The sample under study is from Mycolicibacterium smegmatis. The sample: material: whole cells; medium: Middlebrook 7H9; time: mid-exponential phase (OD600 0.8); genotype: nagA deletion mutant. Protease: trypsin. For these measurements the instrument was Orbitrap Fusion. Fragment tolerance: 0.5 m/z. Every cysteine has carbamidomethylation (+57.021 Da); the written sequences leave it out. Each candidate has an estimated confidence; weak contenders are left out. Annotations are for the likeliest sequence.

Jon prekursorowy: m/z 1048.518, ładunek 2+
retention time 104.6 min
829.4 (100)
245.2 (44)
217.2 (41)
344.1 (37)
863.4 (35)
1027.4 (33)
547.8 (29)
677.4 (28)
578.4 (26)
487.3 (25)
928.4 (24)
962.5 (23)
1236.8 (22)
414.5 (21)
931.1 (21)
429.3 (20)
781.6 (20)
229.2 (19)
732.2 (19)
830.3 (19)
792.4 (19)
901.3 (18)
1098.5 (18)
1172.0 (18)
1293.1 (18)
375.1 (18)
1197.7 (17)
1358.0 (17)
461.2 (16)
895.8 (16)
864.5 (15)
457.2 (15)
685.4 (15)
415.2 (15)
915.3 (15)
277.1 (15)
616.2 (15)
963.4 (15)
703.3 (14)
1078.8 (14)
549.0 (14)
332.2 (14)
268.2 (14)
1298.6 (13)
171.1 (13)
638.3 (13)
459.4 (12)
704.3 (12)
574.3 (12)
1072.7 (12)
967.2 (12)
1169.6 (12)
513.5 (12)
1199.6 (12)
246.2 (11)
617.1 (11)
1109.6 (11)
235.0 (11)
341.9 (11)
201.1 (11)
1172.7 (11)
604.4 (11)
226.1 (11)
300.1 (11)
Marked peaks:
246.2	y2
578.4	y6
677.4	y7
792.4	y8
863.4	y9
962.5	y10
1109.6	y11
171.1	b2
229.2	y2-NH3
638.3	b7-H2O
864.5	y9 M+1
963.4	y10 M+1
Proposed peptide: GLVGSELDESFVADVGGAFAR (prob. 0.90)
Chemical formula: C92H142N24O32
Calculated monoisotopic mass: 2095.0222 Da
Intensity explained: 19%
Bond coverage: 8 of 20
Protein: Phosphomannomutase/phosphoglucomutase (MSMEG_1834, A0QTG6)
Residues: 19-39
Measured neutral mass: 2095.021 Da